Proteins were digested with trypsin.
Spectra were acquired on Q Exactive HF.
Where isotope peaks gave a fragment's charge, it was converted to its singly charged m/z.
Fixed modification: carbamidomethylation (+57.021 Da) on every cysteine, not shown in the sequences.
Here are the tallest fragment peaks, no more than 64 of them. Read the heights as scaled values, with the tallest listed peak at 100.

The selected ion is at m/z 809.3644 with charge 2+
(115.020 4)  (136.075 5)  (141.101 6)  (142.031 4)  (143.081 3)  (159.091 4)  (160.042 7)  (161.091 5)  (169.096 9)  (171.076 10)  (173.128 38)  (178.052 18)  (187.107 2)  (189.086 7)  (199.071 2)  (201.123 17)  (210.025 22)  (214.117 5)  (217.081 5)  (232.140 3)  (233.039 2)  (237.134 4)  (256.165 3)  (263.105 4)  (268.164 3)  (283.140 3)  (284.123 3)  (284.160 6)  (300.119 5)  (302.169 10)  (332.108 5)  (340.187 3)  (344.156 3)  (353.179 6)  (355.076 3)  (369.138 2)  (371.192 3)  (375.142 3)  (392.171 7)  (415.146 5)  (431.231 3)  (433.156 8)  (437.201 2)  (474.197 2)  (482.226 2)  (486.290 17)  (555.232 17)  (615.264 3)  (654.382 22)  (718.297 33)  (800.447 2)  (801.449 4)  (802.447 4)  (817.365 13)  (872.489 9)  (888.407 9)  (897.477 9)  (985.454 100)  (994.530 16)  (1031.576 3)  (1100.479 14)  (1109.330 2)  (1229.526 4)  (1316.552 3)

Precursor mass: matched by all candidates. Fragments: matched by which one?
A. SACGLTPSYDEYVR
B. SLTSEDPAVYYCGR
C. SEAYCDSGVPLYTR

Choose B, SLTSEDPAVYYCGR. b and y ions matched: 0 for A, 13 for B and 1 for C.

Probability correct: 99%
Identified fragments: 136.075 immonium Y; 141.101 internal-PA-CO; 161.091 internal-TS-CO; 169.096 internal-PA; 171.076 internal-TS-H2O; 173.128 a2; 189.086 internal-TS; 199.071 internal-SE-H2O; 201.123 b2; 217.081 internal-SE; 232.140 y2; 268.164 internal-PAV; 284.123 internal-DPA; 284.160 b3-H2O; 302.169 b3; 332.108 internal-SED; 371.192 b4-H2O; 375.142 y3-NH3; 392.171 y3; 431.231 internal-PAVY; 433.156 internal-TSED; 555.232 y4; 615.264 y10++; 718.297 y5; 817.365 y6; 888.407 y7; 985.454 y8; 1100.479 y9; 1229.526 y10; 1316.552 y11